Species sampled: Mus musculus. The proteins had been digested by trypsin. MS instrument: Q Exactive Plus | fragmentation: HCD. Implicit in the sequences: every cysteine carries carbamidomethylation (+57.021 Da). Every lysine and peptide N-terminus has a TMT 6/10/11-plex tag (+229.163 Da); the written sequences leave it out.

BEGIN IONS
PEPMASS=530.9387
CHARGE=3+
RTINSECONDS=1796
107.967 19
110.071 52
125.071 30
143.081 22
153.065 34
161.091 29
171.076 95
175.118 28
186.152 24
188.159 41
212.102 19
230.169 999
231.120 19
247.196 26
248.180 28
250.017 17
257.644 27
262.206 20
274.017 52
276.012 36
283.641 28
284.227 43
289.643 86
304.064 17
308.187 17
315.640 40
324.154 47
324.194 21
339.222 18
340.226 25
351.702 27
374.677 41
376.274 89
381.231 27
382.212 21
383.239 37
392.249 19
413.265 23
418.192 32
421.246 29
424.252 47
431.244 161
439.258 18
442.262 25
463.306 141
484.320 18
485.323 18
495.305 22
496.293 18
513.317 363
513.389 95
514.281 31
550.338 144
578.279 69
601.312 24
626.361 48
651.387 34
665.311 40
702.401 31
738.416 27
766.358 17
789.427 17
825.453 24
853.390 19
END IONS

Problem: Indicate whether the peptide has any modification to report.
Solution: Yes, modified as follows: oxidation on M3.

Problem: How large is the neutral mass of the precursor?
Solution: 1589.794 Da, which is the difference m/z − 1.00728 multiplied by 3.

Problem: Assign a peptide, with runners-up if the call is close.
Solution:
* SNM[+15.9949]STSSTSSK	0.99

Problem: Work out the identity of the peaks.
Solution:
376.274	y1 +K
463.306	y2 +S
550.338	y3 +S
651.387	y4 +T
738.416	y5 +S
825.453	y6 +S
431.244	b2 +SN
578.279	b3 +M[+15.9949]
665.311	b4 +S
766.358	b5 +T
853.390	b6 +S
514.281	b3-CH4SO
601.312	b4-CH4SO
230.169	whole tag

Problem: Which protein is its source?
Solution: Enhancer of filamentation 1 (Nedd9, O35177), residues 377 to 387.

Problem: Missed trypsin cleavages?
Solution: Missed sites: 0.

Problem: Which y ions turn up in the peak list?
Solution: y1, y2, y3, y4, y5 and y6.